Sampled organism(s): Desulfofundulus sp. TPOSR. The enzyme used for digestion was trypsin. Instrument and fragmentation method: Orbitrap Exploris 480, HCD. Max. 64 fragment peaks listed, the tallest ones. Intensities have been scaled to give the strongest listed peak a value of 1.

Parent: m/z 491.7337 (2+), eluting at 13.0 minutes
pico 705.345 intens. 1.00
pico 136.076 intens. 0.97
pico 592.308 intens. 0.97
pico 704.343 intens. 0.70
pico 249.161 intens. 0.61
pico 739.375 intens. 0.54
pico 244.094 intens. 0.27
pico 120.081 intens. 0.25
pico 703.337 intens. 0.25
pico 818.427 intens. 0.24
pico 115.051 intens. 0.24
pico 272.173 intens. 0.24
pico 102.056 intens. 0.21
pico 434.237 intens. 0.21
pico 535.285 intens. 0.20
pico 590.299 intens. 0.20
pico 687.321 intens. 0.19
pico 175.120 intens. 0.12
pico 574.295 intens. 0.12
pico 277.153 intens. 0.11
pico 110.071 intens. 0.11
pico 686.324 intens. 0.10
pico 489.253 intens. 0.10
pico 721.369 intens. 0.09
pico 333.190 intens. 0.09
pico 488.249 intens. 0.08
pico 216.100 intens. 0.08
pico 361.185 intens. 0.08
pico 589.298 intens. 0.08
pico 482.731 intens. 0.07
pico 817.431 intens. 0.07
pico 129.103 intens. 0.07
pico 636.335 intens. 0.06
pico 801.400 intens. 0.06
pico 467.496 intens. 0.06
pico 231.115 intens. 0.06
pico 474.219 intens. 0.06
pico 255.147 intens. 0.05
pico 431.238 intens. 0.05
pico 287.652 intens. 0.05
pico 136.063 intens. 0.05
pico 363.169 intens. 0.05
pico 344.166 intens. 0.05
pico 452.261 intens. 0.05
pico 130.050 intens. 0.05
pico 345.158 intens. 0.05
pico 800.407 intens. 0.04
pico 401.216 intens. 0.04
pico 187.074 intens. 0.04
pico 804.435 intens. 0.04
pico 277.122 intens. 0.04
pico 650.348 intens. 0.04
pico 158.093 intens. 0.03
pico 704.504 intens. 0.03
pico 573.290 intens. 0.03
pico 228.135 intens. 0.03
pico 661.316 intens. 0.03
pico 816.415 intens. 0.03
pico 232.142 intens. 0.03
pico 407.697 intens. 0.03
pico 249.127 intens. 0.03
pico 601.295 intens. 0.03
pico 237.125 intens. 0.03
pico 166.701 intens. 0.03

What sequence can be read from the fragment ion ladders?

Converting the precursor at m/z 491.7337 (2+) to neutral mass gives 981.453 Da.

Reading from the C-terminal end, the y series starts at water plus a proton (19.018):
y1 175.120: +156.102 = R
y2 232.142: +57.022 = G
y3 333.190: +101.048 = T
y4 434.237: +101.047 = T
y5 535.285: +101.048 = T
y6 592.308: +57.023 = G
y7 739.375: +147.067 = F
Final y -> MH+: 243.09 = a gap that may be D + Q, or E + N, or G + W (this step gives no order)

The b series is read from the N-terminus and starts from a proton (1.007):
b ion 115.051: +114.044 = perhaps N, or G + G
b ion 244.094: +129.043 = E

Putting the steps together: <gap 114.044>EFGTTTGR. This is not a full sequence.

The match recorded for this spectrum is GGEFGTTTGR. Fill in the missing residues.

GG weighs 114.043, for the gap of 114.044.
The whole peptide comes to 981.452 Da, against 981.453 measured.

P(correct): 99%
Peak annotations: 175.120 y1 | 232.142 y2 | 333.190 y3 | 434.237 y4 | 535.285 y5 | 592.308 y6 | 739.375 y7 | 115.051 b2 | 244.094 b3 | 158.093 y1-17 | 574.295 y6-18 | 287.652 y6-18^2 | 721.369 y7-18 | 361.185 y7-18^2 | 216.100 a3 | 482.731 p-18^2 | 102.056 imm E | 120.081 imm F